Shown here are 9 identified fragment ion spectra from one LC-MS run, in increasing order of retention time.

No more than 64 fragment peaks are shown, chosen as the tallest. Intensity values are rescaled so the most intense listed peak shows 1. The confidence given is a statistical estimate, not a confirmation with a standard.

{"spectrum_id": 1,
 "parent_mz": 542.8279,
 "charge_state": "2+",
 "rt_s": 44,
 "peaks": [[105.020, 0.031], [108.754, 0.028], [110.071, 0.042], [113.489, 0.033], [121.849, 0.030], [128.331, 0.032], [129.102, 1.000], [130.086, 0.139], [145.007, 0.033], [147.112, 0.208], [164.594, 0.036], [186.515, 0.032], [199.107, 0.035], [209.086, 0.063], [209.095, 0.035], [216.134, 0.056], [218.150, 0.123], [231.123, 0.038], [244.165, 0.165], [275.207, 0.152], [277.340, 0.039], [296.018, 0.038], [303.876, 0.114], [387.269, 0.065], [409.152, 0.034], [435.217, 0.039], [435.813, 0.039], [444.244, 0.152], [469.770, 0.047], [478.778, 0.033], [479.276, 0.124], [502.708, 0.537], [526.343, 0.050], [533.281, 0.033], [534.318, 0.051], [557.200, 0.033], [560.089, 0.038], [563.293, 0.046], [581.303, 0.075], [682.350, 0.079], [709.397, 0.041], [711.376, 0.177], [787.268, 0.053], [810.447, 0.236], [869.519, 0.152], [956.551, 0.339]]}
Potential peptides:
1) KSTGSIHVKK (99%)
Precursor neutral mass: 1083.641 Da
Annotated peaks: {"129.102": "y1-H2O", "956.551": "y9", "810.447": "b8", "147.112": "y1", "711.376": "b7", "275.207": "y2", "869.519": "y8", "130.086": "y1-NH3", "216.134": "b2", "534.318": "precursor-NH3 2+", "469.770": "b9 2+", "110.071": "imm H", "231.123": "b5 2+", "199.107": "b2-NH3", "478.778": "y9 2+"}

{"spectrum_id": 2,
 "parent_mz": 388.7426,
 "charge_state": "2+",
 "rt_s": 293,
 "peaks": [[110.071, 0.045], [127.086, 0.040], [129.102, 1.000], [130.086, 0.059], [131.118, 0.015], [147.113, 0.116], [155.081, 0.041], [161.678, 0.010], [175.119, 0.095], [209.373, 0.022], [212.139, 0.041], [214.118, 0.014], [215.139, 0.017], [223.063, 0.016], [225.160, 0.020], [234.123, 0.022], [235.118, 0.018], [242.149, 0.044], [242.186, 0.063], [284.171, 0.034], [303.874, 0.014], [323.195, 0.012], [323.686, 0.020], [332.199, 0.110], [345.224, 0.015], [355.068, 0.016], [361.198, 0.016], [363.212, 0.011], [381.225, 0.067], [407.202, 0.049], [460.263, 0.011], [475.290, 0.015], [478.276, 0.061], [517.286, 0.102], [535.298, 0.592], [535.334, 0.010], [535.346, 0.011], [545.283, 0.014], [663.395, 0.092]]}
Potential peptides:
1) LKGPPHK (99%)
Precursor neutral mass: 775.471 Da
Annotated peaks: {"129.102": "y1-H2O", "535.298": "y5", "147.113": "y1", "332.199": "y6 2+", "663.395": "y6", "381.225": "y3", "242.186": "b2", "478.276": "y4", "130.086": "y1-NH3", "110.071": "imm H", "155.081": "GP internal", "127.086": "GP-CO internal", "284.171": "y2", "225.160": "b2-NH3", "323.686": "y6-NH3 2+", "235.118": "PH internal", "363.212": "y3-H2O", "460.263": "y4-H2O"}

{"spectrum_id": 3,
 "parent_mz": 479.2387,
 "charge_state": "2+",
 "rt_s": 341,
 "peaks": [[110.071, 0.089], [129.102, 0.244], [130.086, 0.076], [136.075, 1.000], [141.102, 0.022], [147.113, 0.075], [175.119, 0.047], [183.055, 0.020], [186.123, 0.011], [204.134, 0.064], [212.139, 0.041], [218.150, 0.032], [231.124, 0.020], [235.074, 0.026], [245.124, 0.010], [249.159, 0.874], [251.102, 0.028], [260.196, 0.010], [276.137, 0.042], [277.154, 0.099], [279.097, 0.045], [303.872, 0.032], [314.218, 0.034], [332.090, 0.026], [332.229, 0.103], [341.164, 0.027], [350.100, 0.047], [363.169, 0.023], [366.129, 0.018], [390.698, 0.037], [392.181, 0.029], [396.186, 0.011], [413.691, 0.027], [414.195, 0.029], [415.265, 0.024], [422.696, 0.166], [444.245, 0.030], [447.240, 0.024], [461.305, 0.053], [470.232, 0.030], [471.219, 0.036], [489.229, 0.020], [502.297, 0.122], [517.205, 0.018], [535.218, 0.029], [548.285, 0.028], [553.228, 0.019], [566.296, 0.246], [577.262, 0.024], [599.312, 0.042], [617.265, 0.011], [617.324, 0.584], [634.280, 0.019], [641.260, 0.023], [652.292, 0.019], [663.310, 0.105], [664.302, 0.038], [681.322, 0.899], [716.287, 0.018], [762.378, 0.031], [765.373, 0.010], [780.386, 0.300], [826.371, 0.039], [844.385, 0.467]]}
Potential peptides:
1) LYDSM[Oxidation]KGK (99%)
Precursor neutral mass: 956.463 Da
Annotated peaks: {"136.075": "imm Y", "681.322": "y6", "249.159": "a2", "617.324": "y6-CH4SO", "844.385": "y7", "780.386": "y7-CH4SO", "566.296": "y5", "129.102": "y1-H2O", "422.696": "y7 2+", "502.297": "y5-CH4SO", "663.310": "y6-H2O", "332.229": "y3", "277.154": "b2", "130.086": "y1-NH3", "147.113": "y1", "204.134": "y2", "350.100": "DSM[Oxidation] internal", "279.097": "YD internal", "276.137": "M[Oxidation]K internal", "826.371": "y7-H2O", "390.698": "y7-CH4SO 2+", "314.218": "y3-H2O", "470.232": "precursor-H2O 2+", "392.181": "b3", "414.195": "y7-H2O 2+ iso1", "251.102": "YD-CO internal", "548.285": "y5-H2O", "413.691": "y7-H2O 2+", "341.164": "y6 2+", "235.074": "SM[Oxidation] internal", "332.090": "DSM[Oxidation]-H2O internal", "447.240": "precursor-CH4SO 2+", "415.265": "y4-CH4SO", "363.169": "SM[Oxidation]K internal", "366.129": "YDS internal", "186.123": "y2-H2O"}

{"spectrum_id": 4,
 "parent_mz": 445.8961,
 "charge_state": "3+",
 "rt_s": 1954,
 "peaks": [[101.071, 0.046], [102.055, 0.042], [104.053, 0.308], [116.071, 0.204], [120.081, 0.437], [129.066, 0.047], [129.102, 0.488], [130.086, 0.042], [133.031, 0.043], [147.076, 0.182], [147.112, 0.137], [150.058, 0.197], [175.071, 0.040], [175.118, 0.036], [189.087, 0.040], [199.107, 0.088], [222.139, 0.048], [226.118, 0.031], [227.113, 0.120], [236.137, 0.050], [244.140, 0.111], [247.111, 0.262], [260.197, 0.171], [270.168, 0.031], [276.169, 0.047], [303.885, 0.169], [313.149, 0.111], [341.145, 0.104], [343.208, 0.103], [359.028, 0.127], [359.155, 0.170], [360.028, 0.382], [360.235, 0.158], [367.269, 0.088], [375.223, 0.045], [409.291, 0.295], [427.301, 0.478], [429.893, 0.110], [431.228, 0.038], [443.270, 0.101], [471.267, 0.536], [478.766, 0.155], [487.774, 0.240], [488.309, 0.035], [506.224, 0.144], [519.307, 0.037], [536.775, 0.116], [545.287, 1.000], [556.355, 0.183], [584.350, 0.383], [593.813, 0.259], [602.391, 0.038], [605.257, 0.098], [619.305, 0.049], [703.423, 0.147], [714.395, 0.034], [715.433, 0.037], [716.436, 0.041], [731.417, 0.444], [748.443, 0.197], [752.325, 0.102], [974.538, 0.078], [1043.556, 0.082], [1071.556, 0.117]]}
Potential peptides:
1) SRVQLFKDDPM (99%)
Precursor neutral mass: 1334.666 Da
Annotated peaks: {"545.287": "b9 2+", "471.267": "b4", "731.417": "b6", "120.081": "imm F", "584.350": "b5", "104.053": "imm M", "247.111": "y2", "593.813": "b10 2+", "487.774": "b8 2+", "150.058": "y1", "556.355": "a5", "359.155": "KDD internal", "478.766": "b8-H2O 2+", "703.423": "a6", "506.224": "FKDD internal", "227.113": "b2-NH3", "1071.556": "b9-H2O", "536.775": "b9-NH3 2+", "244.140": "b2", "343.208": "b3", "752.325": "y6", "443.270": "a4", "605.257": "y5", "974.538": "b8", "236.137": "b4 2+", "276.169": "FK internal", "101.071": "imm Q", "714.395": "b6-NH3"}

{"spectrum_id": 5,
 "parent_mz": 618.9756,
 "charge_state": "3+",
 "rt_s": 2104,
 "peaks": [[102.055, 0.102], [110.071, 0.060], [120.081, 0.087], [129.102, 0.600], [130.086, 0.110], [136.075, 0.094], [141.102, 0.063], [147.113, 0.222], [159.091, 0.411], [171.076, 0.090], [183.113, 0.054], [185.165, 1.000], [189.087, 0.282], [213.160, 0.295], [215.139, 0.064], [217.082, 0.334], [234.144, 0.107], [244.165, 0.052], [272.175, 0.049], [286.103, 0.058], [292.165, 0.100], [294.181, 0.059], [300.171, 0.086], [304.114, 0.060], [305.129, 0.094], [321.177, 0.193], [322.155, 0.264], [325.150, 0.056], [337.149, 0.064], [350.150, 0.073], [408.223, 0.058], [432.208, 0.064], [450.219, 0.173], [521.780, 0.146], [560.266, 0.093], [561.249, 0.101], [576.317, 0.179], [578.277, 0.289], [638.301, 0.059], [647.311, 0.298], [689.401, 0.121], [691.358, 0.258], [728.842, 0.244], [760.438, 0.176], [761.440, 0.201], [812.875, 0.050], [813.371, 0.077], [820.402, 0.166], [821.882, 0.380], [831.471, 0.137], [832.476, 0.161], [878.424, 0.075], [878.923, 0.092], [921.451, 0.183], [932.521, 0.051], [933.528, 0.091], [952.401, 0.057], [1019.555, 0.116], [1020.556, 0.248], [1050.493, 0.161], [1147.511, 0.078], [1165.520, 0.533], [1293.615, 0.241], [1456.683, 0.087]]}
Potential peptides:
1) VLWYKDETEIQESSK (99%)
Precursor neutral mass: 1853.905 Da
Annotated peaks: {"185.165": "a2", "129.102": "y1-H2O", "1165.520": "y10", "159.091": "imm W", "821.882": "y13 2+", "217.082": "ES internal", "647.311": "y11 2+", "213.160": "b2", "578.277": "y5", "189.087": "ES-CO internal", "322.155": "WY-CO internal", "691.358": "y6", "728.842": "y12 2+", "1293.615": "y11", "147.113": "y1", "321.177": "y3", "921.451": "y8", "450.219": "y4", "820.402": "y7", "1050.493": "y9", "130.086": "y1-NH3", "234.144": "y2", "102.055": "imm E", "561.249": "y5-NH3", "292.165": "YK internal", "136.075": "imm Y", "560.266": "y5-H2O", "878.923": "y14 2+ iso1", "1456.683": "y12", "300.171": "LW internal", "813.371": "y13-NH3 2+", "878.424": "y14 2+", "350.150": "WY internal", "432.208": "y4-H2O", "304.114": "ESS internal", "638.301": "y11-H2O 2+", "286.103": "ESS-H2O internal", "812.875": "y13-H2O 2+", "272.175": "LW-CO internal"}

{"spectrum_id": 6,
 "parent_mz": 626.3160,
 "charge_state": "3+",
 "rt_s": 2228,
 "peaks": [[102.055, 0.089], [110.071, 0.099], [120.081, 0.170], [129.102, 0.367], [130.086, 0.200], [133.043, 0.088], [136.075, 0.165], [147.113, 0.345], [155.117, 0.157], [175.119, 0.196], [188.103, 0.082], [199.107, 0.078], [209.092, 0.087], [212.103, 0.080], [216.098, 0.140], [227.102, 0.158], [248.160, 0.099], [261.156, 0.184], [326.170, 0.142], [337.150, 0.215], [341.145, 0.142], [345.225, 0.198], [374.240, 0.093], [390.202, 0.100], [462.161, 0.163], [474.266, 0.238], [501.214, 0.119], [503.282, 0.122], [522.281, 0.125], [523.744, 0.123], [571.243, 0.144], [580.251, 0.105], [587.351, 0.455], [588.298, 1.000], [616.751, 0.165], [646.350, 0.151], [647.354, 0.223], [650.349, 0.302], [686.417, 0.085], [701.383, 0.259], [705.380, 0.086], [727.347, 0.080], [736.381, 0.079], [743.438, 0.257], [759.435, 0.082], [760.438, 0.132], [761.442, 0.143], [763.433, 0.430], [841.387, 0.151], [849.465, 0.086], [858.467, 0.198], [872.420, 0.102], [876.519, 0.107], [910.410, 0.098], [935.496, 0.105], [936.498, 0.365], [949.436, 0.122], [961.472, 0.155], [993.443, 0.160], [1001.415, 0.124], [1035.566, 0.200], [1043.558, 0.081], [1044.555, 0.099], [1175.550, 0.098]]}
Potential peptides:
1) GNRPNSTNC[Carbamidomethyl]IIFEINK (99%)
Precursor neutral mass: 1875.926 Da
Annotated peaks: {"763.433": "y6", "129.102": "y1-H2O", "147.113": "y1", "650.349": "y5", "130.086": "y1-NH3", "261.156": "y2", "120.081": "imm F", "841.387": "b8", "1001.415": "b9", "503.282": "y4", "501.214": "b9 2+", "876.519": "y7", "390.202": "IFE internal", "374.240": "y3", "102.055": "imm E", "133.043": "imm C(cam)", "727.347": "b7"}

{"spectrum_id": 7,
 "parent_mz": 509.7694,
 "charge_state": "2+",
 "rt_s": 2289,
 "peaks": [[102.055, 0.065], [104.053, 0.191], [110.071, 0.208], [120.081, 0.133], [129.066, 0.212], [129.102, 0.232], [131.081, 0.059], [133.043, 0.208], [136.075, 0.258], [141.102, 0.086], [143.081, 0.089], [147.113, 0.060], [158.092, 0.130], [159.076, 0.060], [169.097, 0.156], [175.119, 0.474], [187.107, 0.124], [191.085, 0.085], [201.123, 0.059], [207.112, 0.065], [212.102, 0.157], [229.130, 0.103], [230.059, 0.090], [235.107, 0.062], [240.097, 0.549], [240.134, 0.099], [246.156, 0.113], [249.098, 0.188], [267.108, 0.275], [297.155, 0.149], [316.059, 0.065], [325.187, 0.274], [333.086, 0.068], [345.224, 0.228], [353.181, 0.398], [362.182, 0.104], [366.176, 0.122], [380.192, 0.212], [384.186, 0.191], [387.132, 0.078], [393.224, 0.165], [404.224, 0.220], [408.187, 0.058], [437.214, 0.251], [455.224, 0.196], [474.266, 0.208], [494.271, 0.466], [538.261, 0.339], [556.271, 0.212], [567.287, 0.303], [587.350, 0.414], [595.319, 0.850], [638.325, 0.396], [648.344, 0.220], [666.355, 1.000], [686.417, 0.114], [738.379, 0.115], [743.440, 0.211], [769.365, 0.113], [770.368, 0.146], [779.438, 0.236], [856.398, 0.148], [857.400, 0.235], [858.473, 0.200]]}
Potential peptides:
1) [Gln->pyro-Glu]-QQIATTFAR (99%)
Precursor neutral mass: 1017.524 Da
Annotated peaks: {"666.355": "y6", "595.319": "y5", "240.097": "b2", "175.119": "y1", "494.271": "y4", "353.181": "b3", "325.187": "a3", "779.438": "y7", "648.344": "y6-H2O", "393.224": "y3", "212.102": "a2", "120.081": "imm F", "158.092": "y1-NH3", "246.156": "y2", "229.130": "y2-NH3"}

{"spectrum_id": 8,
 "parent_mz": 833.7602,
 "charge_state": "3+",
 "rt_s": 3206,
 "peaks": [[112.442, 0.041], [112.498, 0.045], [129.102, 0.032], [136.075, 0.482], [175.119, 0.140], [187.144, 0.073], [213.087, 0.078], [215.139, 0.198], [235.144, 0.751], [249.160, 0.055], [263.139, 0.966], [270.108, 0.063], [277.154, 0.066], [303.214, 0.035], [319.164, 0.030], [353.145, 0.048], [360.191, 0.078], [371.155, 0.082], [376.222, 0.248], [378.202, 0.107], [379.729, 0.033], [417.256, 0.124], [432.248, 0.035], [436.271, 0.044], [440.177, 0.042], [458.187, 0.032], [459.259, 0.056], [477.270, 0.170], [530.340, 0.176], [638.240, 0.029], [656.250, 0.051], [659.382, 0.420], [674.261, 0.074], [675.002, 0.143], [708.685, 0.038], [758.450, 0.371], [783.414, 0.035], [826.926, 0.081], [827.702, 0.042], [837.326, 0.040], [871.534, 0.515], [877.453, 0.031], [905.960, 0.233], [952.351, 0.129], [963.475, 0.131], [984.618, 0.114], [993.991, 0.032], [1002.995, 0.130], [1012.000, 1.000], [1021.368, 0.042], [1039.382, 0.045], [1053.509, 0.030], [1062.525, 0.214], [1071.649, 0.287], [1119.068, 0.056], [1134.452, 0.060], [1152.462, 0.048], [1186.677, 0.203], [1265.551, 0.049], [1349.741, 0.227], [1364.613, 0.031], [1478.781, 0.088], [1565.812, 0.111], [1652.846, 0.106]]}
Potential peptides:
1) VYLTPDGTSSEYDSILVEINKR (99%)
Precursor neutral mass: 2498.259 Da
Annotated peaks: {"1012.000": "y18 2+", "263.139": "b2", "235.144": "a2", "871.534": "y7", "136.075": "imm Y", "659.382": "y5", "758.450": "y6", "1071.649": "y9", "376.222": "b3", "905.960": "y16 2+", "1349.741": "y11", "1062.525": "y19 2+", "1186.677": "y10", "215.139": "LT internal", "530.340": "y4", "477.270": "b4", "175.119": "y1", "963.475": "y17 2+", "1002.995": "y18-H2O 2+", "417.256": "y3", "984.618": "y8", "1565.812": "y13", "378.202": "YLT internal", "1652.846": "y14", "1478.781": "y12", "371.155": "TPDG internal", "826.926": "y14 2+", "360.191": "YLT-H2O internal", "213.087": "PD internal", "187.144": "LT-CO internal", "277.154": "YL internal", "270.108": "PDG internal", "459.259": "b4-H2O", "1119.068": "y20 2+", "249.160": "YL-CO internal", "436.271": "y7 2+", "708.685": "y19 3+", "303.214": "y2", "783.414": "y13 2+", "379.729": "y6 2+", "458.187": "PDGTS internal", "877.453": "y15 2+", "1053.509": "y19-H2O 2+"}

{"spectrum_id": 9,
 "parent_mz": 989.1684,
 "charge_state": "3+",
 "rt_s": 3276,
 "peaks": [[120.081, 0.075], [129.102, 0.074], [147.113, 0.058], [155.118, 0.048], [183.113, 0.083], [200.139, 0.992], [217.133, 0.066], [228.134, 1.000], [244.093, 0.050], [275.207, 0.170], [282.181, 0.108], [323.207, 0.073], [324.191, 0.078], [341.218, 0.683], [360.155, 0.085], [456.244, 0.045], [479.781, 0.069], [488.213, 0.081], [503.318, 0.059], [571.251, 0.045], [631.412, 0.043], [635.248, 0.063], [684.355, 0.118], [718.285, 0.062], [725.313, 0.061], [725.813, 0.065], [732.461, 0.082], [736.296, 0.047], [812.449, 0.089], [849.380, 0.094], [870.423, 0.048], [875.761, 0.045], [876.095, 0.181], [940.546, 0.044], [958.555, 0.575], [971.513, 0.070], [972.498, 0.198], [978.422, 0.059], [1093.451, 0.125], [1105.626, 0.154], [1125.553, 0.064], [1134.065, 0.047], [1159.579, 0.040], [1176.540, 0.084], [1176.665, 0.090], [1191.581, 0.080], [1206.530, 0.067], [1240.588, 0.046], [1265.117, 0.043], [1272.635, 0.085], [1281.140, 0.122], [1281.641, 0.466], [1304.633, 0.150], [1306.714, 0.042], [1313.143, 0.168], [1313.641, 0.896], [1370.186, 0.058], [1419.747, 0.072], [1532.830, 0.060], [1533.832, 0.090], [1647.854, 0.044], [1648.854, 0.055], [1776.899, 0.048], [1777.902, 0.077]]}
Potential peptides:
1) NLIPFDQM[Oxidation]TIEDLNEAFPETKLDKK (99%)
Precursor neutral mass: 2964.483 Da
Annotated peaks: {"228.134": "b2", "200.139": "a2", "341.218": "b3", "958.555": "y8", "275.207": "y2", "1313.143": "y22 2+", "1105.626": "y9", "1304.633": "y22-NH3 2+", "1281.140": "y22-CH4SO 2+", "684.355": "PETKLD internal", "1176.665": "y10", "1533.832": "y13 iso1", "360.155": "PFD internal", "732.461": "y6", "488.213": "PFDQ internal", "324.191": "b3-NH3", "1777.902": "y15 iso1", "120.081": "imm F", "129.102": "y1-H2O", "323.207": "b3-H2O", "1419.747": "y12", "479.781": "y8 2+", "635.248": "PFDQM[Oxidation] internal", "1532.830": "y13", "503.318": "y4", "147.113": "y1", "1648.854": "y14 iso1", "244.093": "DQ internal", "1776.899": "y15", "736.296": "PFDQM[Oxidation]T internal", "875.761": "y22 3+", "456.244": "PETK internal", "940.546": "y8-H2O", "1647.854": "y14", "631.412": "y5"}

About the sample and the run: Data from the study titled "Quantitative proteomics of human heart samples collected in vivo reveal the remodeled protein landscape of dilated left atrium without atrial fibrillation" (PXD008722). organism=Homo sapiens. Sample details: material: right atrium biopsy; clinical group: mitral valve regurgitation; fraction: 9. Enzymatic digestion was performed using trypsin. Precursors were fragmented using HCD; instrument: Q Exactive.